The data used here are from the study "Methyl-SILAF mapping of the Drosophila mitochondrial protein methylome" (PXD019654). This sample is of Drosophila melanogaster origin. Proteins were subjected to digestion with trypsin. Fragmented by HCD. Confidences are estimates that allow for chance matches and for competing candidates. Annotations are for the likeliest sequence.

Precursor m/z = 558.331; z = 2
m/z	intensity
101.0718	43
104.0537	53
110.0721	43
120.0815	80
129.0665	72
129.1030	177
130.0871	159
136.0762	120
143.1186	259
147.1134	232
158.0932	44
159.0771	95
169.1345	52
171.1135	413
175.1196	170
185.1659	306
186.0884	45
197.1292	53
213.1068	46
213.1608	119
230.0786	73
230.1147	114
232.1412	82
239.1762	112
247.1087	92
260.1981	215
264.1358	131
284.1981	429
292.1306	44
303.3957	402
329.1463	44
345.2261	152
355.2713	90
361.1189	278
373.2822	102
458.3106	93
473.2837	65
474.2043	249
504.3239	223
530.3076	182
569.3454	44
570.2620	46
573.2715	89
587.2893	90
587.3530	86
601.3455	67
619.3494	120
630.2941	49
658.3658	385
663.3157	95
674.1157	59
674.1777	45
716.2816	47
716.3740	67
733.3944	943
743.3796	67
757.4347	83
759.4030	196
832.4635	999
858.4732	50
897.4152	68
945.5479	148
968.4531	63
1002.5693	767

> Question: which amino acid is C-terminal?
It is lysine (K).

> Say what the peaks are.
147.11,y1 +K
260.20,y2 +L
373.28,y3 +L
504.32,y4 +M
619.35,y5 +D
733.39,y6 +N
832.46,y7 +V
945.55,y8 +L
1002.57,y9 +G
171.11,b2 +LG
284.20,b3 +L
743.38,b7
129.10,y1-H2O
130.09,y1-NH3
355.27,y3-H2O
601.35,y5-H2O
716.37,y6-NH3
143.12,a2
185.17,internal LV-CO
213.16,internal LV
230.08,internal ND
329.15,internal VND
361.12,internal NDM
474.20,internal NDML
104.05,immonium M

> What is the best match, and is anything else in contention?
{"LGLVNDMLLK": 0.99}

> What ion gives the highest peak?
The peak at m/z 832.4635 is y7: the last 7 residues (VNDMLLK), charge 1+.